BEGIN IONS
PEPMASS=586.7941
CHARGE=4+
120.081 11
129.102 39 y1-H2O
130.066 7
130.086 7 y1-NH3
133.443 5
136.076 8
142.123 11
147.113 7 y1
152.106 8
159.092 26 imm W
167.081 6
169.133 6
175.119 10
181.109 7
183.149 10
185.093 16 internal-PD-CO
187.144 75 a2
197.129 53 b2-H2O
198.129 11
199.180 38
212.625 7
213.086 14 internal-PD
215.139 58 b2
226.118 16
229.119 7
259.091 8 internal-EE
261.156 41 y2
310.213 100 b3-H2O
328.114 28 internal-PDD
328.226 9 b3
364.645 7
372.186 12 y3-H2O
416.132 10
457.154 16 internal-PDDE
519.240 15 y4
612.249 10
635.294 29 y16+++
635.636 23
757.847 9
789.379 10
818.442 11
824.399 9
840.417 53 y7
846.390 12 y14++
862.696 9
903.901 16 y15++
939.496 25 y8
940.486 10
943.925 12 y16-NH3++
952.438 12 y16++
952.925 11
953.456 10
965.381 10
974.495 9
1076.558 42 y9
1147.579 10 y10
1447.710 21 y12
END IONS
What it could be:
* LTLLPDDEWNAHVAHIEENK (very strong)
PTMs: none
Theoretical neutral mass: 2343.1495 Da
Mass error: -1.0 ppm
Backbone bonds with an ion: 13 of 19
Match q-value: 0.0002
Neutral mass: 2343.147 Da

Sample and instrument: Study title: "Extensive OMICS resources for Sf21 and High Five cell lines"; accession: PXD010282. Species in the dataset: Spodoptera frugiperda and Trichoplusia ni. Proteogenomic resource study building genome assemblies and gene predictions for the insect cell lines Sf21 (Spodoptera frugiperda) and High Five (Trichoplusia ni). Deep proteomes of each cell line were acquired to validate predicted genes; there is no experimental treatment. The sample: strain: High Five; material: cells; extract: tryptic peptides, high pH reversed-phase prefractionated; method: MaxQuant Andromeda peak list, HCD FTMS. Enzyme: trypsin. These are deconvoluted peaks, so an ion of higher charge, the precursor included, can appear at its 1+ m/z.